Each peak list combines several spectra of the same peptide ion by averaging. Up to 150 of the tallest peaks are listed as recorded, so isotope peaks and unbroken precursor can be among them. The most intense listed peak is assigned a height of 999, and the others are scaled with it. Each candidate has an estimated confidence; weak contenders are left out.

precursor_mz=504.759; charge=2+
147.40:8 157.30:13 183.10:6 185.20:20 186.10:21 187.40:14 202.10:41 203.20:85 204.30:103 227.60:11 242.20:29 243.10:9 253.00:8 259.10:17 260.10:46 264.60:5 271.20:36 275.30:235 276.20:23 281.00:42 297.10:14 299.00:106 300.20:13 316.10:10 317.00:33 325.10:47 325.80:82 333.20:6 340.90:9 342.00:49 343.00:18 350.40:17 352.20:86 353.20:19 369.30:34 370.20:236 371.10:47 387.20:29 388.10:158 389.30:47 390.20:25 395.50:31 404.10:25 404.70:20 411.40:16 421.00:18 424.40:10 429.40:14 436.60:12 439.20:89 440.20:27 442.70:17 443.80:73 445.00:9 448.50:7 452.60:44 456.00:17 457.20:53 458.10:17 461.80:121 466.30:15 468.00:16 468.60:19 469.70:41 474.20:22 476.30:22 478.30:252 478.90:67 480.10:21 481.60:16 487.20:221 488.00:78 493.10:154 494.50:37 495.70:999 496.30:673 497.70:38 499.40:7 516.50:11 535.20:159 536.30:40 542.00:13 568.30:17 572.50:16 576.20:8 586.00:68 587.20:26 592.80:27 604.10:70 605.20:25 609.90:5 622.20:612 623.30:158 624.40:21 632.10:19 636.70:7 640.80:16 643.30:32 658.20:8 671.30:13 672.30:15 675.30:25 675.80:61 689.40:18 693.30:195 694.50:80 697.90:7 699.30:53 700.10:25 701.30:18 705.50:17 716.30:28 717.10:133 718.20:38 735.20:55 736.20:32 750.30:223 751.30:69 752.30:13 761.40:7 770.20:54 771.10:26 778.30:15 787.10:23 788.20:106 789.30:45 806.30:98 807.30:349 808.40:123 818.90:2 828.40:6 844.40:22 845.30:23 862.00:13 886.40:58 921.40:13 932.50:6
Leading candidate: SNGGASFIAGK
Conf.: very strong, 99%
Modified residues: none; Cleavages seen: 6 of 10; Source protein: Fructose-bisphosphate aldolase class 2 (fbaA, P0AB71); Taxon: Escherichia coli
Annotation: 202.10 b2, 299.00 b4-NH3, 370.20 y4-H2O, 387.20 b5, 388.10 y4, 389.30 y4 isotope, 474.20 b6, 495.70 parent-H2O++, 535.20 y5, 536.30 y5 isotope, 604.10 b7-NH3, 622.20 y6, 623.30 y6 isotope, 675.30 y7-H2O, 693.30 y7, 716.30 b8-H2O, 750.30 y8, 751.30 y8 isotope, 788.20 b9-NH3, 807.30 y9, 808.40 y9 isotope, 845.30 b10-NH3

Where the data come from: The sample comes from Escherichia coli. The fragmentation method was CID. Expect fragment mass errors of up to 0.5 m/z.